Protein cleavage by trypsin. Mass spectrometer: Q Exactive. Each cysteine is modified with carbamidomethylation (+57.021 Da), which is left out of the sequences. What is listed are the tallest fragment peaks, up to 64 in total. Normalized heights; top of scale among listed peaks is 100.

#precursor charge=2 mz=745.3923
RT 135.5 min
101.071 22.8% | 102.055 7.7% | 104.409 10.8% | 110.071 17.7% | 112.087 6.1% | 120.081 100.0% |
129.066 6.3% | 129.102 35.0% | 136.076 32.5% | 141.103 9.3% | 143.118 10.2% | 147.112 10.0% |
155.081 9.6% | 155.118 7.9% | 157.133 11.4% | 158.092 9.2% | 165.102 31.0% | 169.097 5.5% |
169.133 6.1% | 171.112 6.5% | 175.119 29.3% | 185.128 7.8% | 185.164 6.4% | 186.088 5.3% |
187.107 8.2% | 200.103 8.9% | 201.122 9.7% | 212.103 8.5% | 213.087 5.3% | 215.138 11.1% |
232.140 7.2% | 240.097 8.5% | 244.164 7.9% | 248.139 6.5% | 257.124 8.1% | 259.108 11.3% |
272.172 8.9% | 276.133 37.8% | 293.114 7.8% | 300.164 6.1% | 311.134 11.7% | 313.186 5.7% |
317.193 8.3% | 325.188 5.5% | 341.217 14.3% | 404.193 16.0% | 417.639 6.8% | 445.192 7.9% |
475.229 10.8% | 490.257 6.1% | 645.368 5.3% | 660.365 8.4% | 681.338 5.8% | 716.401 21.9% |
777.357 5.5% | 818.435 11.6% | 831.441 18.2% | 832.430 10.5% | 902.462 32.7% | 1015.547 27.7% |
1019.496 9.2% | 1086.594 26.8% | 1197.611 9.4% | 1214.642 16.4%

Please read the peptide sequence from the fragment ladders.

Neutral precursor mass: 1488.770 Da, from m/z 745.3923 at charge 2+.

y series | from C-terminus | start H2O + H+ (19.018):
y1 175.119: +156.101 = R
y3 317.193: +142.074 = possibly A + A
y(n) 645.368: +328.175 = a gap that this step does not resolve
y(n) 716.401: +71.033 = A
y(n) 831.441: +115.040 = D
y(n) 902.462: +71.021 = A
y(n) 1015.547: +113.085 = L/I
y(n) 1086.594: +71.047 = A
y(n) 1214.642: +128.048 = Q
Delta (MH+ - last y): 275.14 = a gap that fits F + Q, or K + M(+15.99) (order open)

b series, N-terminal residue first, counted from a proton (1.007):
b2 276.133: +275.126 = a gap that fits F + Q, or K + M(+15.99) (order open)
b3 404.193: +128.060 = Q
b4 475.229: +71.036 = A

These steps get as far as <275.126>QALADA<328.175><142.074>R, leaving the gaps open. I and L are not distinguished.

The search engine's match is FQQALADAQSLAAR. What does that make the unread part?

The gap of 275.126 is FQ, calculated 275.127.
The gap of 328.175 is QSL, calculated 328.175.
The gap of 142.074 is AA, calculated 142.074.
Total: 1488.768 Da calculated, 1488.770 Da from the precursor.

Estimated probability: 0.99
Fragment annotation: 120.081: imm(F) | 276.133: b2 | 902.462: y9 | 175.119: y1 | 1015.547: y10 | 1086.594: y11 | 101.071: imm(Q) | 716.401: y7 | 831.441: y8 | 1214.642: y12 | 404.193: b3 | 157.133: internal AL-CO | 259.108: b2-NH3 | 475.229: b4 | 201.122: internal SL | 1197.611: y12-NH3 | 158.092: y1-NH3 | 200.103: internal QA | 317.193: y3 | 257.124: internal QQ | 185.128: internal AL | 248.139: a2 | 112.087: imm(R-NH3) | 300.164: y3-NH3 | 313.186: internal QAL | 645.368: y6